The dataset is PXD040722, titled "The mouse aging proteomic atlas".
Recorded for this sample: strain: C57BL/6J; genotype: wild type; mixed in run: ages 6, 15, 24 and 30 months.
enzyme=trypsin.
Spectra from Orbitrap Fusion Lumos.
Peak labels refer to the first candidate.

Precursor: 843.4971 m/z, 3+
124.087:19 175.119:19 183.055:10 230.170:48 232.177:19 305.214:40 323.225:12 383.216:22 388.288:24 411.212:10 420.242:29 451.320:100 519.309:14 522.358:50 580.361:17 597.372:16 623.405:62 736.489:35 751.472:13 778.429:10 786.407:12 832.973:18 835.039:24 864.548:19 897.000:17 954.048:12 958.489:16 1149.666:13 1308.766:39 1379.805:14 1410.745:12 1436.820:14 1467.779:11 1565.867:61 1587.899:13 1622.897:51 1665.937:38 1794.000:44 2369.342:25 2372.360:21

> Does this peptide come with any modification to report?
Modified: yes (a TMTpro tag on the N-terminus, a TMTpro tag on K3 and a TMTpro tag on K15).

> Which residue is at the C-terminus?
Lysine, i.e. K.

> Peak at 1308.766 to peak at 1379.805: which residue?
Difference 71.039, in line with alanine (A) (residue mass 71.037).

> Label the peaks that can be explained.
whole tag at 305.214 | b1 at 420.242 | y1 at 451.320 | b2 at 519.309 | y2 at 522.358 | b5^2 at 597.372 | y3 at 623.405 | y4 at 736.489 | b10^2 at 832.973 | y5 at 864.548 | b11^2 at 897.000 | b6 at 1308.766 | b7 at 1379.805 | b8 at 1436.820 | b9 at 1565.867

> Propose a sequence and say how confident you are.
[TMTpro]-DVK[TMTpro]LEDAGEVQLTAK[TMTpro]
Estimated confidence: very strong

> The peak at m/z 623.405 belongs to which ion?
Peak at m/z 623.405, assigned y3: the last 3 residues (TAK), charge 1+.

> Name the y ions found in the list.
y1, y2, y3, y4 and y5.